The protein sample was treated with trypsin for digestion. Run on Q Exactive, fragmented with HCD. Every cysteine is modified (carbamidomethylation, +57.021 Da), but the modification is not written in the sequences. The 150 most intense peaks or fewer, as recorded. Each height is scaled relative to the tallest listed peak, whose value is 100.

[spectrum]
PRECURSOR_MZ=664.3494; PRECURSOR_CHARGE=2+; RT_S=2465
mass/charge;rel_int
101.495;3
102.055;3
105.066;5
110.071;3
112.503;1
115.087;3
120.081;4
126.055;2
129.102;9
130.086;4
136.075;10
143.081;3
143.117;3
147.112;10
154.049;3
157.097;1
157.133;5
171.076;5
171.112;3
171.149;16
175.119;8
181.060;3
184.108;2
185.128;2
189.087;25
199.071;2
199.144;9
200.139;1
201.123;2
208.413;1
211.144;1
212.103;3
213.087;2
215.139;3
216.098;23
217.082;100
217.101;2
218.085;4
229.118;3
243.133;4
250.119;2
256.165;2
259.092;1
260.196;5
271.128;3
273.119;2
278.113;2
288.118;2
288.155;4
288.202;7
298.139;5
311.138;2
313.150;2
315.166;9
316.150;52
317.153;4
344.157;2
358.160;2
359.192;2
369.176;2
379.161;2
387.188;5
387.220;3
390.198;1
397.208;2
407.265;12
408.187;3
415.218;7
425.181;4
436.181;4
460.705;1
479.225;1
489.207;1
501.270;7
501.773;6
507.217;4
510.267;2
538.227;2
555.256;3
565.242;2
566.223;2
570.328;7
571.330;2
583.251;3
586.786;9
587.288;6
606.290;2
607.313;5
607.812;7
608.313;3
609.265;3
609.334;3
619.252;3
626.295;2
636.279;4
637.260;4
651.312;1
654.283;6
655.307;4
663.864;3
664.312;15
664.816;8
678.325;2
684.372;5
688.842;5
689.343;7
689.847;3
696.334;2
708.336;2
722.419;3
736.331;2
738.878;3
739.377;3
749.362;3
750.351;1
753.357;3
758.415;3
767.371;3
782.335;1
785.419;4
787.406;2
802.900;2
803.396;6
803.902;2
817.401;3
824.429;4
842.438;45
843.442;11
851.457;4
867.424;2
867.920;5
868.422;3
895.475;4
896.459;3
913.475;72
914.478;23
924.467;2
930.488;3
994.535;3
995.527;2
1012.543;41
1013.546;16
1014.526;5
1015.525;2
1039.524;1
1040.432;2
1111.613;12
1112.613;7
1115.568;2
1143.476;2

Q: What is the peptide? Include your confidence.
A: SQ[Deamidated]VVAGTNYFIK
Certainty: 0.98
Alternative assignments: nothing close

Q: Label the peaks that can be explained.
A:
147.112	y1
260.196	y2
407.265	y3
570.328	y4
684.372	y5
785.419	y6
842.438	y7
913.475	y8
1012.543	y9
1111.613	y10
217.082	b2
316.150	b3
415.218	b4
129.102	y1-H2O
130.086	y1-NH3
824.429	y7-H2O
994.535	y9-H2O
199.071	b2-H2O
298.139	b3-H2O
397.208	b4-H2O
189.087	a2
288.155	a3
387.220	a4
143.117	internal-VA-CO
171.112	internal-VA
171.149	internal-VV-CO
199.144	internal-VV
201.123	internal-Q[Deamidated]V-CO
216.098	internal-TN
229.118	internal-Q[Deamidated]V
250.119	internal-NY-CO
273.119	internal-GTN
278.113	internal-NY
311.138	internal-YF
344.157	internal-AGTN
379.161	internal-TNY
425.181	internal-NYF
436.181	internal-GTNY
120.081	imm. F
136.075	imm. Y
217.101	internal-TN M+1
218.085	b2 M+1
317.153	b3 M+1
571.330	y4 M+1
843.442	y7 M+1
914.478	y8 M+1
1013.546	y9 M+1
1112.613	y10 M+1

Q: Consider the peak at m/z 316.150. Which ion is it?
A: The identity of the m/z 316.150 peak is b3: the first 3 residues (SQV), charge 1+.

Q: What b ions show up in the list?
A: b2, b3 and b4.

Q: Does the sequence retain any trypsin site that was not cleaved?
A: There are none.

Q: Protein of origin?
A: Cystatin-B (CSTB, P04080), residues 45 to 56.